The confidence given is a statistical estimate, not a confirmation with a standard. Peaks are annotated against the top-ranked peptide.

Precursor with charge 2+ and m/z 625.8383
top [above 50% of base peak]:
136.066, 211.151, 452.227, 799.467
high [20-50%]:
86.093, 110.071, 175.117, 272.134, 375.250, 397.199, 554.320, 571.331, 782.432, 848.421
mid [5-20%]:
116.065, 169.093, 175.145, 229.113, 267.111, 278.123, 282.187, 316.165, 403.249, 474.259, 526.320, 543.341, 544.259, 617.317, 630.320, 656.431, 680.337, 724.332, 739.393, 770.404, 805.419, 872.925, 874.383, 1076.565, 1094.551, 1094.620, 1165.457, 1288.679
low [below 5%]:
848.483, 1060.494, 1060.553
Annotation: y1 at 175.117; y2-NH3 at 272.134; int(FPA) at 316.165; a3 at 375.250; b3 at 403.249; y3 at 452.227; a5 at 543.341; b5-NH3 at 554.320; b5 at 571.331; p-NH3++ at 617.317; y5 at 680.337; b7-NH3 at 782.432; b7 at 799.467; y7 at 848.421; b9 at 1076.565; y9 at 1094.551
Peptide: RVFPAIDYNR (confidence 0.99)
Precursor mass error: +4.2 ppm; Intensity explained: 42%; Observed mass: 1249.662 Da; Residues the ladder does not order: V2-F3, P4-A5, I6-D7, Y8-N9

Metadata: Phosphopeptide enrichment by HAMMOC (hydroxy acid-modified metal oxide chromatography) followed by LC-MS/MS; some runs analyse a precipitate fraction. Proteins were cut into peptides with trypsin.